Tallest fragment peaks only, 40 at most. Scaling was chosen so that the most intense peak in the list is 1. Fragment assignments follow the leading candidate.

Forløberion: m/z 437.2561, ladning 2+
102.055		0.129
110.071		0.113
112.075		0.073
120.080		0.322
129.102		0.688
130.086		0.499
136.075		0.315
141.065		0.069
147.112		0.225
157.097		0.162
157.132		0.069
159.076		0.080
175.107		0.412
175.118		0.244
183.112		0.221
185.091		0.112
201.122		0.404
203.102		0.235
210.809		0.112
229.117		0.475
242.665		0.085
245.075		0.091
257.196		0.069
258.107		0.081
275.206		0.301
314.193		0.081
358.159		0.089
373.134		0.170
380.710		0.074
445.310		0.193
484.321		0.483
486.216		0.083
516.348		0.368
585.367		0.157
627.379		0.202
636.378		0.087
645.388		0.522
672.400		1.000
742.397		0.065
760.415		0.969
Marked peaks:
- y_1, 147.112
- y_2, 275.206
- y_4, 445.310
- y_5, 516.348
- y_6, 645.388
- y_7, 760.415
- y_7++, 380.710
- b_2, 229.117
- b_3, 358.159
- b_5, 486.216
- y_1-H2O, 129.102
- y_1-NH3, 130.086
- y_2-H2O, 257.196
- y_6-H2O, 627.379
- y_6-H2O++, 314.193
- a_2, 201.122
- int. DE, 245.075
- int. EAG, 258.107
- int. DEAG, 373.134
- imm. E, 102.055
Top hit: LDEAGIKK, confident, 99%
Modified residues: none
Elemental formula: C38H68N10O13
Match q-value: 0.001
Neutral mass: 872.498 Da

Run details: Biological source: Actinia fragacea. Recorded for this sample: extract: SDT buffer protein extract, trypsin digest. Enzymatic digestion was performed using trypsin. Data were collected on Q Exactive HF.